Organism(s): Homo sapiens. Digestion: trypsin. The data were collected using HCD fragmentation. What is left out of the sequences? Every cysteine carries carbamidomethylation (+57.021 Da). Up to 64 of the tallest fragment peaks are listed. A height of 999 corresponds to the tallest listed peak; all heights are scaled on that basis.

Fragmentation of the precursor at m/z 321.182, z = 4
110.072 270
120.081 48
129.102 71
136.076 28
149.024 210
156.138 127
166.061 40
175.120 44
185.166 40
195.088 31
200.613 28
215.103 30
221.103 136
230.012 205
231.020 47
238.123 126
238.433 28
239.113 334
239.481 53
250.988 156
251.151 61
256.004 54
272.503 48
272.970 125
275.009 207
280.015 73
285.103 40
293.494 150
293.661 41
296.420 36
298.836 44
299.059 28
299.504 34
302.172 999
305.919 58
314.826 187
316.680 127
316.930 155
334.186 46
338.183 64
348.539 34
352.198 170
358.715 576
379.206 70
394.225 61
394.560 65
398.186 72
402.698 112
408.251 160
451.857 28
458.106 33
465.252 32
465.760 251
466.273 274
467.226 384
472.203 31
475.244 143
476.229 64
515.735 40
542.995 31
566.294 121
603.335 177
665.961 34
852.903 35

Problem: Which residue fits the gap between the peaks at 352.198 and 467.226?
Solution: They sit 115.028 apart, and that matches aspartate (D) (residue mass 115.027).

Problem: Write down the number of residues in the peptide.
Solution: Length: 10 residues.

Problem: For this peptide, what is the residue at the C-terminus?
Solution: Lysine (K)

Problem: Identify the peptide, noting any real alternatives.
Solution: THIDVIHYRK
Match confidence: 0.99

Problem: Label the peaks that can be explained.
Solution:
302.17	y4++
358.72	y5++
467.23	b4+
239.11	b2+
466.27	y3+
110.07	imm. H
465.76	y7++
603.34	y4+
352.20	b3+
408.25	y6++
316.93	parent-NH3++++
221.10	b2-H2O+
316.68	parent-H2O++++
566.29	b5+
129.10	y1-H2O+
379.21	b9+++
394.56	y9+++ M+1
394.23	y9+++
251.15	internal HI
239.48	y5+++
272.50	y6+++
334.19	b3-H2O+
293.66	y4-NH3++
348.54	y8+++
215.10	internal DV
136.08	imm. Y